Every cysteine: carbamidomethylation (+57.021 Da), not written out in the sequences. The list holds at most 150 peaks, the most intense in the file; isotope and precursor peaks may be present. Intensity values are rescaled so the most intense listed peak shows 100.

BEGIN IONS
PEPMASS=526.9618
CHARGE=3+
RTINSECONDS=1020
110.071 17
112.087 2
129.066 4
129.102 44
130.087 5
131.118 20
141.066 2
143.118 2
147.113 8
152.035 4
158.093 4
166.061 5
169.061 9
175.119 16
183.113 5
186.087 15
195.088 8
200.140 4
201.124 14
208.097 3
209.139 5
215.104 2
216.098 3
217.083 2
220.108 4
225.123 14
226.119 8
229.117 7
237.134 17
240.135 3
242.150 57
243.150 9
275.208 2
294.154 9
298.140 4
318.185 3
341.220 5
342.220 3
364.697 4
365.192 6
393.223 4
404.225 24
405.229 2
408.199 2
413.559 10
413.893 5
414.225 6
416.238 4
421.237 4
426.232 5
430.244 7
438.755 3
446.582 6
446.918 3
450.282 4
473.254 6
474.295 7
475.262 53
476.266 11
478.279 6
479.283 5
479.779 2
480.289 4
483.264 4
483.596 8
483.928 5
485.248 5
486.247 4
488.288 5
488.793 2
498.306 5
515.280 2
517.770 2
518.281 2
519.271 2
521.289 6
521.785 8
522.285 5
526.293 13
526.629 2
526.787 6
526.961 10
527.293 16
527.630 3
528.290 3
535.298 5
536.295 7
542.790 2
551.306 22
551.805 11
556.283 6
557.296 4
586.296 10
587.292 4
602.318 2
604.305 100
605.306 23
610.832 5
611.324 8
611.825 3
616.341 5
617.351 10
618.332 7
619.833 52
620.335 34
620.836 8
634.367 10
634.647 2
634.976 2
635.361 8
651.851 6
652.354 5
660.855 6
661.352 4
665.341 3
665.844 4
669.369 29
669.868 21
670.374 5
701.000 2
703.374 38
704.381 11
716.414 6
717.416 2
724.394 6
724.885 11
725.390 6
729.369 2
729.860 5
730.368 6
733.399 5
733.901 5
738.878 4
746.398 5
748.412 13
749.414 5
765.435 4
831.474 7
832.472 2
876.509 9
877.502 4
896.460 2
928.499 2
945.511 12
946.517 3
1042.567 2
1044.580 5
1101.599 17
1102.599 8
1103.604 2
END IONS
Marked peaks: y1 +R = 175.119, y4 +GTA = 404.225, y5 +A = 475.262, y6 +E = 604.305, y7 +V = 703.374, y8 +K = 831.474, y8++ = 416.238, y9 +N = 945.511, y9++ = 473.254, y10 +V = 1044.580, y11 +G = 1101.599, y11++ = 551.306, y12++ +H = 619.833, y12+++ = 413.559, y13++ +V = 669.369, y13+++ = 446.582, y14++ +Q = 733.399, b2 +IQ = 242.150, b3 +V = 341.220, b4 +H = 478.279, b5 +G = 535.298, b6 +V = 634.367, b7 +N = 748.412, b8 +K = 876.509, b8++ = 438.755, b9++ +V = 488.288, y1-NH3 = 158.093, y6-H2O = 586.296, y11-NH3++ = 542.790, y12-H2O++ = 610.832, y12-NH3++ = 611.324, y13-NH3++ = 660.855, y14-H2O++ = 724.394, y14-NH3++ = 724.885, b2-NH3 = 225.123, b8-NH3++ = 430.244, a4 = 450.282, parent-NH3+++ = 521.289, parent+++ = 526.961, int(AG) = 129.066, int(HG) = 195.088, int(VE-CO) = 201.124, int(VH-CO) = 209.139, int(VE) = 229.117, int(VH) = 237.134, int(VHG) = 294.154, int(QVH) = 365.192, int(VHGV) = 393.223, int(HGVN) = 408.199, immonium H = 110.071, immonium R-NH3 = 112.087, y4 M+1 = 405.229, y12+++ M+1 = 413.893, y12+++ M+2 = 414.225, y13+++ M+1 = 446.918, y5 M+1 = 476.266, b9++ M+1 = 488.793, parent+++ M+1 = 527.293, parent+++ M+2 = 527.630, y11++ M+1 = 551.805, y6 M+1 = 605.306, y12-NH3++ M+1 = 611.825, y12++ M+1 = 620.335, y12++ M+2 = 620.836, y13-NH3++ M+1 = 661.352, y13++ M+1 = 669.868, y13++ M+2 = 670.374, y7 M+1 = 704.381, y14-NH3++ M+1 = 725.390, y14++ M+1 = 733.901, b7 M+1 = 749.414, y8 M+1 = 832.472, y9 M+1 = 946.517, y11 M+1 = 1102.599, y11 M+2 = 1103.604
Matches:
1. IQVHGVNKVEAGTAR (prob. 0.99)
Mods: none; Molecular formula: C67H115N23O21; Precursor error: -0.1 ppm; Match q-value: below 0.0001; Protein: Uncharacterized protein (FRAAL5090, Q0RFL2); Protein positions: 71-85; Neutral mass: 1577.864 Da

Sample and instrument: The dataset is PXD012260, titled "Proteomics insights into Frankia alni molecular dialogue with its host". Biological source: Frankia alni ACN14a. The digest was prepared with trypsin. The instrument in this experiment was Q Exactive.